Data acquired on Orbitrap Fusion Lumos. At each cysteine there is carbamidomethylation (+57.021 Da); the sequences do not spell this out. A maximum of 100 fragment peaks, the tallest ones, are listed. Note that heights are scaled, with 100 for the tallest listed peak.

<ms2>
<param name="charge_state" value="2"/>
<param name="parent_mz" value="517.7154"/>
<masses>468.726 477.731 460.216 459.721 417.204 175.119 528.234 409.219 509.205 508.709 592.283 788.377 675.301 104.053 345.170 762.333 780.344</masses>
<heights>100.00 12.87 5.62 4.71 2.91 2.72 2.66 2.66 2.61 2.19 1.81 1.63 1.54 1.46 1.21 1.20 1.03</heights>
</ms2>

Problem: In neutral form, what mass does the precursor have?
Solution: Using (m/z − 1.00728) × 2, the mass is 1033.416 Da.

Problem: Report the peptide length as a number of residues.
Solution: Its length is 8 residues.

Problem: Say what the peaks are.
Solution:
| m/z | ion |
|---|---|
| 175.119 | y1 +R |
| 409.219 | y3 +FS |
| 345.170 | b3 +MGR |
| 592.283 | y5-H3PO4 |
| 528.234 | b5-H3PO4 |
| 675.301 | b6-H3PO4 |
| 762.333 | b7-H3PO4 |
| 468.726 | p-H3PO4^2 |
| 508.709 | p-H2O^2 |
| 509.205 | p-NH3^2 |
| 104.053 | immonium M |

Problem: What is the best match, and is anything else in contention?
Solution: MGRNS(+79.97)FSR
Probability correct: 0.98

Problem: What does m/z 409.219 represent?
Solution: m/z 409.219 is identified as y3, representing the last 3 residues (FSR), charge 1+.

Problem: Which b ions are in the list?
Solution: b3.

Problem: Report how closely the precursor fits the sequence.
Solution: Error in ppm: -0.2 (calculated m/z 517.7155).

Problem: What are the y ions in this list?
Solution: y1 and y3.